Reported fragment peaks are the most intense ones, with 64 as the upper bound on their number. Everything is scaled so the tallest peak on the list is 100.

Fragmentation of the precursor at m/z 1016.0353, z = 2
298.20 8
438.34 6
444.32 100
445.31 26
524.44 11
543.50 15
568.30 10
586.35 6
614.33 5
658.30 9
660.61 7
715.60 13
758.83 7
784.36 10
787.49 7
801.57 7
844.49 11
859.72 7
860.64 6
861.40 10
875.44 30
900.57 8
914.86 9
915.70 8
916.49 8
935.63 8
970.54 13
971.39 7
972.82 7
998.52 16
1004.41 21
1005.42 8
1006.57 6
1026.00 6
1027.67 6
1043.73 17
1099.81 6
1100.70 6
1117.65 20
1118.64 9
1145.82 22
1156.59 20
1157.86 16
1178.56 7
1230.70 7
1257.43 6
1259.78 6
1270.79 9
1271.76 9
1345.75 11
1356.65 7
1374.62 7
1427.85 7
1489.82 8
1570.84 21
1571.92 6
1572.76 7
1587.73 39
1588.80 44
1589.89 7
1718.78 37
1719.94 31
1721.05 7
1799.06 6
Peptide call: ALQPIYDLLENCDVPISK
Probability: 99%
Modifications: none | Explained intensity: 58% | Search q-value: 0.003 | Species: Escherichia coli | Measured neutral mass: 2030.056 Da | Residues whose order the peaks leave open: A1-Q3, P4-Y6, P15-K18
Explained peaks:
ion	m/z
y4	444.32
y4 isotope	445.31
y5	543.50
y6	658.30
b7-NH3	784.36
b7	801.57
y8	875.44
y9	1004.41
y9 isotope	1005.42
b9	1027.67
y10	1117.65
y10 isotope	1118.64
b10	1156.59
y11	1230.70
b11	1270.79
y12	1345.75
b12-NH3	1356.65
b14-NH3	1570.84
b14-NH3 isotope	1571.92
b14	1587.73
b14 isotope	1588.80
y15	1718.78
y15 isotope	1719.94

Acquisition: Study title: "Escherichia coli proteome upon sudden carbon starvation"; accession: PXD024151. The sample was obtained from Escherichia coli. The study compares the proteome of Escherichia coli in exponential growth in LB with cells that were suddenly shifted to carbon-free M9 salts for 4 hours. Each condition has two biological replicates, analysed label-free. Protease for the digest: trypsin. MS2 spectra: CID, acquired on LTQ Orbitrap Elite. MS2 resolution: low (0.5 m/z tolerance).